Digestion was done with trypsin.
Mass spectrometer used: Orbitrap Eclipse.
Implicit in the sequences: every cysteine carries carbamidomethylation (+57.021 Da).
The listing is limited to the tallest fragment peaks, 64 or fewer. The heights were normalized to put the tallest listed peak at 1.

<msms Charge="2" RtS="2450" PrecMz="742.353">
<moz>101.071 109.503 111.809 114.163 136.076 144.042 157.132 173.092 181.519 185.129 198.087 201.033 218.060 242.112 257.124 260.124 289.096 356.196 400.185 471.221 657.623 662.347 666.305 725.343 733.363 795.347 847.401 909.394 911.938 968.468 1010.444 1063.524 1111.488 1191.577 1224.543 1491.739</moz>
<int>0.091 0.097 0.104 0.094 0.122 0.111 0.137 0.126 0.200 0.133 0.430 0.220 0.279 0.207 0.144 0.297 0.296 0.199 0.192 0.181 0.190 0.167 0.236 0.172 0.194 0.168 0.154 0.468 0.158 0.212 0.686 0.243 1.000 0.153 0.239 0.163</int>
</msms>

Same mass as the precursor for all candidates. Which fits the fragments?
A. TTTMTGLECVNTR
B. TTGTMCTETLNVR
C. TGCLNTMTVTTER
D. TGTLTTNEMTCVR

D.

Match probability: 90%
Labelled peaks: 242.112: b3-H2O | 260.124: b3 | 666.305: y5 | 795.347: y6 | 909.394: y7 | 1010.444: y8 | 1111.488: y9